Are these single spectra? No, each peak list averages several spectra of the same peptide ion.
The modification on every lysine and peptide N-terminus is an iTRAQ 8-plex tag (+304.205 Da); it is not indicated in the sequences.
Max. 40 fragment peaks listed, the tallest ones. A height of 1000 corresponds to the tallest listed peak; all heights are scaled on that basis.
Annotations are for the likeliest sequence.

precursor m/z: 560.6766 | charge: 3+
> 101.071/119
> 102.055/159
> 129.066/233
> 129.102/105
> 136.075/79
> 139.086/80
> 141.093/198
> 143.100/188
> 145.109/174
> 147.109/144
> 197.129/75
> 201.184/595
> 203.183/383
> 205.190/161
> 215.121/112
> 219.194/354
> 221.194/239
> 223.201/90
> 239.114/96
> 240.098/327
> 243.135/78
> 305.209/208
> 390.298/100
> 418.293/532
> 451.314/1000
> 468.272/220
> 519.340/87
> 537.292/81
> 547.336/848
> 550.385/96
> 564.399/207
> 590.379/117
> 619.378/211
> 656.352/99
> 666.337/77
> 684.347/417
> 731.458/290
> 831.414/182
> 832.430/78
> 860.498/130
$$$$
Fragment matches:
451.314: y1
547.336: b2
418.293: b1
731.458: b4
305.209: whole tag
564.399: y2
102.055: imm E
860.498: b5
101.071: imm Q
590.379: a3
390.298: a1
519.340: a2
Top hit: IEALEQQIK
Estimated probability: 0.99
Formula: C61[13C]14H130N18[15N]2O22
Monoisotopic mass: 1679.0079 Da
Protein: Acetyl-coenzyme A carboxylase carboxyl transferase subunit alpha, chloroplastic (CAC3, Q9LD43)
Position in protein: 699-707
Protein's organism: Arabidopsis thaliana
Residues the ladder does not order: A3-L4

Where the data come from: Species: Arabidopsis thaliana. These are HCD spectra.